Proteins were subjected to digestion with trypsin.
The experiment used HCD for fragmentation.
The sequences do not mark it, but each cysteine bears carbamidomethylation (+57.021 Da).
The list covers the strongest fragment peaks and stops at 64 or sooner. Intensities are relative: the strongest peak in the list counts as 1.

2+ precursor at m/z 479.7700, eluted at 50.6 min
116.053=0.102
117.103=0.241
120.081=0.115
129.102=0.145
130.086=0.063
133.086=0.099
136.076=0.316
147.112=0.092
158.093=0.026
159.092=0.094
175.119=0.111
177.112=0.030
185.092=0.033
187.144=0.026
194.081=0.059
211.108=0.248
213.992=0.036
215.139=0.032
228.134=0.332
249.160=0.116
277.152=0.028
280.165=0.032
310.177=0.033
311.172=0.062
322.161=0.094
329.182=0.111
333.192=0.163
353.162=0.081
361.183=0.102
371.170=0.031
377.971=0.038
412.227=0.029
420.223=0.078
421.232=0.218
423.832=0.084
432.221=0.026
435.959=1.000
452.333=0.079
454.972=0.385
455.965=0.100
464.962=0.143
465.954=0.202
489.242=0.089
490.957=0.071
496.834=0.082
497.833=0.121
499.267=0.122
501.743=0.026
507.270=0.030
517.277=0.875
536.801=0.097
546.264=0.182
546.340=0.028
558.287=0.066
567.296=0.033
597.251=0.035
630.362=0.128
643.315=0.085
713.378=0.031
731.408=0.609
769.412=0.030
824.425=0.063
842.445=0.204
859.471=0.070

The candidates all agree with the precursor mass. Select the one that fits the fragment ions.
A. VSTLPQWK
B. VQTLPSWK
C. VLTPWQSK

Best fit: B

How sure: 99%
Assigned peaks: y1-H2O at 129.102, y1-NH3 at 130.086, y1 at 147.112, imm(W) at 159.092, int. PS at 185.092, int. TL-CO at 187.144, b2-NH3 at 211.108, int. TL at 215.139, b2 at 228.134, b3-H2O at 311.172, b3 at 329.182, y2 at 333.192, int. PSW-H2O at 353.162, int. PSW at 371.170, y3 at 420.223, y7-H2O++ at 421.232, y4-H2O at 499.267, y4 at 517.277, y5 at 630.362, y6 at 731.408, y7-NH3 at 842.445, y7 at 859.471